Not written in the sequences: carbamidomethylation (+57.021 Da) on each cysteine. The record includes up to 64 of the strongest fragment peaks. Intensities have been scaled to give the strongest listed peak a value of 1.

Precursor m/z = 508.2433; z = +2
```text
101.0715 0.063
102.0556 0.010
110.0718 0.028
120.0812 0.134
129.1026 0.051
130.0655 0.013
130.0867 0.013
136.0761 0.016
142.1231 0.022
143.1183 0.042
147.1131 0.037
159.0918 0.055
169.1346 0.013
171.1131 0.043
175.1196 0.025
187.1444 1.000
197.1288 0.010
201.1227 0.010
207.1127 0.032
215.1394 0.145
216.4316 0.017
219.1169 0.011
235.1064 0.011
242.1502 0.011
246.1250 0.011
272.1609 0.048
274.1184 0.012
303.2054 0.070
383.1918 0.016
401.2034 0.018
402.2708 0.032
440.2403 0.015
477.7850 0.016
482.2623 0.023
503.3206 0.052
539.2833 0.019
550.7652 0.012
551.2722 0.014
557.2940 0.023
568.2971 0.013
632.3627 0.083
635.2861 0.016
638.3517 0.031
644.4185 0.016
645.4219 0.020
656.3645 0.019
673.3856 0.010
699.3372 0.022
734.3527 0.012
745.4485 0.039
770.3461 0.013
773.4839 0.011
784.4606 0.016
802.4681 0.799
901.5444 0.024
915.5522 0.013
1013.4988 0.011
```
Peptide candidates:
#1 TLGEPDNNR (90%)
Calculated mass: 1014.4730 Da
Mass error: -1.0 ppm
Share of listed intensity explained: 38%
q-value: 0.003
Protein: Hydroxycarboxylic acid receptor 2 (Hcar2, Q9EP66)
Location: 314-322
Organism: Mus musculus
Interpreted peaks:
102.0556,imm(E)
175.1196,y1
187.1444,a2
197.1288,b2-H2O
215.1394,b2
272.1609,b3
383.1918,b4-H2O
401.2034,b4
Likely interfering peptide: TIGLETVGVK, 2+, precursor 508.80. Ions: y1 147.1131, y3 303.2054, y4 402.2708, y5 503.3206, y6 632.3627, y7 745.4485, y8 802.4681, y9 915.5522

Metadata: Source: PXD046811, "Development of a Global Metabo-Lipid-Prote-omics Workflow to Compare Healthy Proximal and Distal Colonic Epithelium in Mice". Derived from Mus musculus. The sample: genotype: wild type; health: healthy. Protease for the digest: trypsin. Which instrument and fragmentation? Q Exactive HF-X and HCD.